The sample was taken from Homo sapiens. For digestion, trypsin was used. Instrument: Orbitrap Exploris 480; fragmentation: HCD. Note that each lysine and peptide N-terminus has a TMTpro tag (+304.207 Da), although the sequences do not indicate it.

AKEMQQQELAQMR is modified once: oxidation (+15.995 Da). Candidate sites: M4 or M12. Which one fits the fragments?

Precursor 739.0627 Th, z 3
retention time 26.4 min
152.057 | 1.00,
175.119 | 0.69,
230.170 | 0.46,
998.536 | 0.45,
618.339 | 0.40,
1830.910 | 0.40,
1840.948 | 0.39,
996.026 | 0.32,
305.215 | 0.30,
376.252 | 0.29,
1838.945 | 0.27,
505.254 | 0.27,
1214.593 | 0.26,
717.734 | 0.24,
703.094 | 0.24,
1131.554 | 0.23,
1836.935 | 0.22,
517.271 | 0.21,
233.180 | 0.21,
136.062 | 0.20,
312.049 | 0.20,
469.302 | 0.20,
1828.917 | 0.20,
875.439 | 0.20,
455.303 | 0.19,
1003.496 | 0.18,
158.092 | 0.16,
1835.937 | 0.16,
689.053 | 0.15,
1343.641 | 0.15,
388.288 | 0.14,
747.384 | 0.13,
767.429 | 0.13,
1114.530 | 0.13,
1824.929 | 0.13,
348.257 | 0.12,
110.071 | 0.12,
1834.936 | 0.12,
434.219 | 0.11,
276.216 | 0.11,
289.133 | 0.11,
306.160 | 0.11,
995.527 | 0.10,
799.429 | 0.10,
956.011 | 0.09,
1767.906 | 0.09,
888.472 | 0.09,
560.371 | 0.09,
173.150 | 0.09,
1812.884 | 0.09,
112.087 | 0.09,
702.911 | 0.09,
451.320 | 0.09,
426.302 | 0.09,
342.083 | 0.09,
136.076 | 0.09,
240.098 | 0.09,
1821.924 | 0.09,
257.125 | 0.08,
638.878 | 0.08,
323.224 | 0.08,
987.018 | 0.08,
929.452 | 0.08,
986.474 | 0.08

When tested against y4 at 505.254, y5 at 618.339 and y9 at 1131.554, the placement at M4 holds and the placement at M12 does not. The position is M4, as in AKEM(+15.99)QQQELAQMR.

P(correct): 0.99
Interpreted peaks: 112.09 imm R-NH3 | 158.09 y1-NH3 | 175.12 y1 | 289.13 y2-NH3 | 305.22 intact tag | 306.16 y2 | 348.26 a1 | 376.25 b1 | 434.22 y3 | 469.30 b3++ | 505.25 y4 | 618.34 y5 | 717.73 parent-CH4SO+++ | 747.38 y6 | 799.43 b8++ | 875.44 y7 | 986.47 y8-NH3 | 1003.50 y8 | 1114.53 y9-NH3 | 1131.55 y9 | 1214.59 y10-CH4SO | 1343.64 y11-CH4SO | 1821.92 y12-H2O